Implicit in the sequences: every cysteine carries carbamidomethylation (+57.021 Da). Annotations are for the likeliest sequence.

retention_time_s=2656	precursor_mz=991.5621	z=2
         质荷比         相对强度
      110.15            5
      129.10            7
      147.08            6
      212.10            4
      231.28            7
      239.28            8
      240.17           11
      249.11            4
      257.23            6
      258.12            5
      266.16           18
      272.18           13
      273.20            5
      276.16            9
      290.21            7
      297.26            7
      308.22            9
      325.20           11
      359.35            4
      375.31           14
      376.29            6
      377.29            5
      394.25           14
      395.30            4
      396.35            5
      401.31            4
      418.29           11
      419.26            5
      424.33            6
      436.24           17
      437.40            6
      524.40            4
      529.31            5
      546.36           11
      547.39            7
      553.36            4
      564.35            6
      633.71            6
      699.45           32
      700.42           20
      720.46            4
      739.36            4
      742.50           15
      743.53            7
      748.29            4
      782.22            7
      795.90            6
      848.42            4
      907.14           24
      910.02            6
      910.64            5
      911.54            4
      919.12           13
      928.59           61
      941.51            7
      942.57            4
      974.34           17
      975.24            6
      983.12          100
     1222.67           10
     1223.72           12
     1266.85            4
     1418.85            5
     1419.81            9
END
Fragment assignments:
b8+ 928.59
y7+ 699.45
b3+ 436.24
b6-H2O+ 742.50
y3+ 375.31
b4-H2O+ 546.36
b3-H2O+ 418.29
y12+ 1222.67
b2+ 308.22
b13-H2O+ 1419.81
y2+ 276.16
b2-H2O+ 290.21
y1-H2O+ 129.10
y9+ 941.51
b4+ 564.35
b3+ iso1 437.40
y1+ 147.08
b8-H2O+ 910.64
y14+ 1418.85
H immonium 110.15
b11-NH3+ 1266.85
y9+ iso1 942.57
Possible peptides: {"(ac)-KHQKPVPALNQPGGIVEK": "toss-up, 60%", "K(ac)HQKPVPALNQPGGIVEK": "long shot, 5%", "none of these": "long shot, 35%"}
Measured neutral mass: 1981.110 Da

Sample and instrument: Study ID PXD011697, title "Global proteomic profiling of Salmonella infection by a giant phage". The sample comes from Salmonella phage SPN3US. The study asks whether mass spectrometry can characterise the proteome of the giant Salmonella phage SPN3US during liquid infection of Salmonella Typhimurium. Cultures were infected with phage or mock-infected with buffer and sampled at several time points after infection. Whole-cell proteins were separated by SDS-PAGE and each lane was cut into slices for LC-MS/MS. Recorded for this sample: material: cells; medium: M9CA medium with glucose. Cleaved with trypsin. Instrument: Orbitrap Fusion Lumos. MS2 resolution: low (0.5 m/z tolerance).